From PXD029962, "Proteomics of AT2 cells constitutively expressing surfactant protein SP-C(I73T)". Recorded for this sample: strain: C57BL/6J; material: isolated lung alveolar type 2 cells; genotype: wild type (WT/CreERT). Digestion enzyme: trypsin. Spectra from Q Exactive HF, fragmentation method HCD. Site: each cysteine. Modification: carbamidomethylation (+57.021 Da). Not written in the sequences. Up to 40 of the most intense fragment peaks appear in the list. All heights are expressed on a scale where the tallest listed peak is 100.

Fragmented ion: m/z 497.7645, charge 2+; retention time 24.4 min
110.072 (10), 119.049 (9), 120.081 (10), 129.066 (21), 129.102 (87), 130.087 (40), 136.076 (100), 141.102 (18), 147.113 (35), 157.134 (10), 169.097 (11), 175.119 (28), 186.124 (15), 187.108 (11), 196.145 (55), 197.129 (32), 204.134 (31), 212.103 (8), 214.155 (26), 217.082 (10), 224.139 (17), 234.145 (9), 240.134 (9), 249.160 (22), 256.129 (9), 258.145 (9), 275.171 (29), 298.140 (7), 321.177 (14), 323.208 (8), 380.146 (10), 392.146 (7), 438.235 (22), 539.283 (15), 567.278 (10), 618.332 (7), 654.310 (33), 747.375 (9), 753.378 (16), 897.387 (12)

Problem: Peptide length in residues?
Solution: 9 residues in total.

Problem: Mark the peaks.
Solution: 147.113 [y_1 +K], 204.134 [y_2 +G], 275.171 [y_3 +A], 438.235 [y_4 +Y], 567.278 [y_5 +E], 654.310 [y_6 +S], 753.378 [y_7 +V], 129.102 [y_1-H2O], 130.087 [y_1-NH3], 186.124 [y_2-H2O], 187.108 [y_2-NH3], 258.145 [y_3-NH3], 224.139 [b_2-H2O], 323.208 [b_3-H2O], 539.283 [b_5-H2O], 214.155 [a_2], 129.066 [int AG], 217.082 [int SE], 380.146 [int SEY], 136.076 [imm. Y]

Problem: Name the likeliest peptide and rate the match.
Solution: QIVSEYAGK - 99%

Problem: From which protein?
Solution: Coiled-coil domain-containing protein 93 (Ccdc93, Q7TQK5), residues 288 to 296.

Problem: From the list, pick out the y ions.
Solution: y1, y2, y3, y4, y5, y6 and y7.

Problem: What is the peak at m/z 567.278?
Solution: m/z 567.278 is y_5: the last 5 residues (EYAGK), charge 1+.